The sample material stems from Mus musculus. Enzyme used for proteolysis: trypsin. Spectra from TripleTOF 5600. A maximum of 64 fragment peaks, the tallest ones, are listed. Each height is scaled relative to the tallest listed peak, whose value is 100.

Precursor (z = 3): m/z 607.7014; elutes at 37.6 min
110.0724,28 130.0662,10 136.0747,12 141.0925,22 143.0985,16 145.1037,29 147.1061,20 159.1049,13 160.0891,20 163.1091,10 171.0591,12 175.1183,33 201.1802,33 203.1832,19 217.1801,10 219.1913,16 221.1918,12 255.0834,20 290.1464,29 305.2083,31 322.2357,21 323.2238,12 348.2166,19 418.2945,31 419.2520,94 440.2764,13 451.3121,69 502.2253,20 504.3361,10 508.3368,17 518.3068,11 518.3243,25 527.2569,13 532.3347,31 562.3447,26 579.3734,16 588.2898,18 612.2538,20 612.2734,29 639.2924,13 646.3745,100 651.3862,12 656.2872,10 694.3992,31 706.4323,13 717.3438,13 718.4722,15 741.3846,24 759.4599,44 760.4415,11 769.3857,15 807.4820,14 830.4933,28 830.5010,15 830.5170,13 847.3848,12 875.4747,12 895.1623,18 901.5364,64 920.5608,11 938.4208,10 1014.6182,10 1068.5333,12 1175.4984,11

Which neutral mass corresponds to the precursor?
The value is 1820.082 Da, the product of (m/z − 1.00728) and 3.

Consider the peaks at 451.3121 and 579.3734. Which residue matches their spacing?
A residue mass of 128.0586, that of glutamine (Q), matches the observed gap of 128.0613.

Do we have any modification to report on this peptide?
Yes, the peptide has an iTRAQ 8-plex tag on the N-terminus and an iTRAQ 8-plex tag on K11.

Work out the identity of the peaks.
{"646.3745": "b3", "419.2520": "b1", "451.3121": "y1", "901.5364": "b6", "759.4599": "b4", "305.2083": "whole tag", "694.3992": "y3", "562.3447": "y2-NH3", "518.3243": "b2", "579.3734": "y2", "830.5010": "b5", "807.4820": "y4", "920.5608": "y5", "1014.6182": "b7"}

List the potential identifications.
{"[iTRAQ8plex]-NVQIAAILDQK[iTRAQ8plex]": 0.99}

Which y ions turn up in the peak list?
y1, y2, y3, y4 and y5.

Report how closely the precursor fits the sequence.
Compared with the calculated m/z (607.7066), the error amounts to -8.6 ppm.